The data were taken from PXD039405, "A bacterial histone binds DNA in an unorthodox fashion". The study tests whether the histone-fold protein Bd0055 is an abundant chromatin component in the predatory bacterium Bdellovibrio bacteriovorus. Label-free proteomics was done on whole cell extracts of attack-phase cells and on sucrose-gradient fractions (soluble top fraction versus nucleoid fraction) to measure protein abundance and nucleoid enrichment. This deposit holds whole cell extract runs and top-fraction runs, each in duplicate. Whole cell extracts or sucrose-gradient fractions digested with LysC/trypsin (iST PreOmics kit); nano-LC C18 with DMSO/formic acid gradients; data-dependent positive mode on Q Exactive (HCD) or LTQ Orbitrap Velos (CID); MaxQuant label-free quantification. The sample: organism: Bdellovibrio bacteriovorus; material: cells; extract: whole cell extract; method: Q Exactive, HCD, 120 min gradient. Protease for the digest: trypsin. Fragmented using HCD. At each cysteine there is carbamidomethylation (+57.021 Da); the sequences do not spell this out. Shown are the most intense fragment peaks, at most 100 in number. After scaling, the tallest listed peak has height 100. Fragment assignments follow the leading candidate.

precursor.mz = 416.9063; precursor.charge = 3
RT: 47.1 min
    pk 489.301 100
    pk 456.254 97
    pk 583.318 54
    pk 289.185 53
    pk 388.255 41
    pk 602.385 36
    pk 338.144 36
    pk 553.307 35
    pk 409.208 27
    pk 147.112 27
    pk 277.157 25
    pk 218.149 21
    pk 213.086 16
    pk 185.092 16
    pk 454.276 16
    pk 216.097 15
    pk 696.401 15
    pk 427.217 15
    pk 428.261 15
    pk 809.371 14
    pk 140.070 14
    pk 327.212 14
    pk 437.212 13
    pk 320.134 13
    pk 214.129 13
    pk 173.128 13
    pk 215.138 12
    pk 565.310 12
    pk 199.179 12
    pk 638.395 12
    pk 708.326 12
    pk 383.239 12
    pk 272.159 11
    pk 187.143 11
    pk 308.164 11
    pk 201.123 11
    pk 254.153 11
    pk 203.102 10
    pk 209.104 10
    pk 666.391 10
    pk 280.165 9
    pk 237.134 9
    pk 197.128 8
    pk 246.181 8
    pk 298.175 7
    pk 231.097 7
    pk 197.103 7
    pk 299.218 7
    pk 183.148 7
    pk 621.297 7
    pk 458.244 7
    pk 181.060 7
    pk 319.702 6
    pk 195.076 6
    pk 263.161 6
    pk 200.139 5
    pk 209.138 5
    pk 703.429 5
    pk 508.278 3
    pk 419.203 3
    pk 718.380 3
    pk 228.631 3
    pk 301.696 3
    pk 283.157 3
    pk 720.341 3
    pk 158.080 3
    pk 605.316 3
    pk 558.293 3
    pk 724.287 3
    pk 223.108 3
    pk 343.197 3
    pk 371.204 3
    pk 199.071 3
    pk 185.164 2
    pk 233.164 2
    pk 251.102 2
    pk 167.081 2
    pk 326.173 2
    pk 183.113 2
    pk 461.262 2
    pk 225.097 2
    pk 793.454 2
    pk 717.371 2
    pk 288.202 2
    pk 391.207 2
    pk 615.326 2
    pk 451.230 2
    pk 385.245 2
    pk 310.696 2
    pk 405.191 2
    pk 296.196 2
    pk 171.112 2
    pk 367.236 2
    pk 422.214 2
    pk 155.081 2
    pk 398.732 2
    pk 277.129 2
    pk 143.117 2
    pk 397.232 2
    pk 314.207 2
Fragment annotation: y1 = 147.112 | y2 = 246.181 | y3 = 383.239 | y4 = 454.276 | y5 = 583.318 | y6 = 696.401 | y7 = 793.454 | y7++ = 397.232 | b2 = 214.129 | b3 = 327.212 | b4 = 456.254 | b4++ = 228.631 | b5 = 553.307 | b5++ = 277.157 | b6 = 666.391 | y5-H2O = 565.310 | y5-H2O++ = 283.157 | b2-NH3 = 197.103 | a3 = 299.218 | a4 = 428.261 | a6 = 638.395 | int(EAH-H2O) = 320.134 | int(EAH) = 338.144 | int(EAHV) = 437.212 | int(IEAH) = 451.230
ID: GRLEPIEAHVK
How sure: 99%
Other contenders: none
PTMs: none
Molecular formula: C55H93N17O16
Calculated mass: 1247.6986 Da
Precursor mass error: -1.2 ppm
Cleavages seen: 9 of 10
Source protein: Dipeptidyl anminopeptidase (Bd2519, Q6MK90)
Measured neutral mass: 1247.697 Da
Probably mixed in: ETITVAAK (2+, m/z 416.74): y2 = 218.149 | b2 = 231.097 | y3 = 289.185 | y4 = 388.255 | y5 = 489.301 | y6 = 602.385 | y7 = 703.429